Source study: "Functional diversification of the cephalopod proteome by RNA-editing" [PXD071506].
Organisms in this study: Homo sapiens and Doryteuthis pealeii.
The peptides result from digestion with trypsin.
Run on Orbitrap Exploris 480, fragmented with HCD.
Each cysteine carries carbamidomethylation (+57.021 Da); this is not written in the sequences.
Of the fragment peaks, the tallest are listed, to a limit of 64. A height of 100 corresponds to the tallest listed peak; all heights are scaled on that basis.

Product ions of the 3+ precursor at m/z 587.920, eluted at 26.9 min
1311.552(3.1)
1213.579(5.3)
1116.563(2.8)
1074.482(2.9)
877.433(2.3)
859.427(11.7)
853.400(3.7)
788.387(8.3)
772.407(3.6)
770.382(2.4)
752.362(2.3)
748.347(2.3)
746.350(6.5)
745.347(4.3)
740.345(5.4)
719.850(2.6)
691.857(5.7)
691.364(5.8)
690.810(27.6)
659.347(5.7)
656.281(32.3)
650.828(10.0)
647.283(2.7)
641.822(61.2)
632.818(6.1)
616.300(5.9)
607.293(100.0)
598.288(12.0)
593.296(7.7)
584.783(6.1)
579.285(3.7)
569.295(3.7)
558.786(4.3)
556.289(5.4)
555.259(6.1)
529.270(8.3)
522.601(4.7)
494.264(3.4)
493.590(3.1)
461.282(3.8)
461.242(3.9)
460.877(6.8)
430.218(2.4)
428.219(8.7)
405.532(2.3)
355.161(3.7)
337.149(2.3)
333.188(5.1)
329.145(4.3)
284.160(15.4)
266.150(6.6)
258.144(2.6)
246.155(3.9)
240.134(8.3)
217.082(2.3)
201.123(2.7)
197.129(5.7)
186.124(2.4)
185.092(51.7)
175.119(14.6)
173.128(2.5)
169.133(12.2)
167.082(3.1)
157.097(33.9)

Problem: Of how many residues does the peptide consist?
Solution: Its length is 15 residues.

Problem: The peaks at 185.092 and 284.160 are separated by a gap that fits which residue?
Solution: Gap: 99.068 | Match: valine (V) | Residue mass: 99.068

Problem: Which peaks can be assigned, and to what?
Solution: 185.092: b2 | 157.097: a2 | 690.810: y12-H3PO4 2+ | 284.160: b3 | 175.119: y1 | 859.427: y8-H3PO4 | 788.387: y7-H3PO4 | 266.150: b3-H2O | 555.259: precursor-H3PO4 3+ | 659.347: y6-H3PO4 | 740.345: y13-H3PO4 2+ | 333.188: y3 | 558.786: y10-H3PO4 2+ | 246.155: y2 | 461.282: y4 | 494.264: y9-H3PO4 2+ | 167.082: b2-H2O | 1116.563: y10-H3PO4 | 430.218: y8-H3PO4 2+

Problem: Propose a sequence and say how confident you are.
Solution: SPVPS[+79.9663]EKAES[+79.9663]EKSAR, firm

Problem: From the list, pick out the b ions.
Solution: b2 and b3.

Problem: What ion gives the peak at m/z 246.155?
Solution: m/z 246.155, ion y2, the last 2 residues (AR), charge 1+.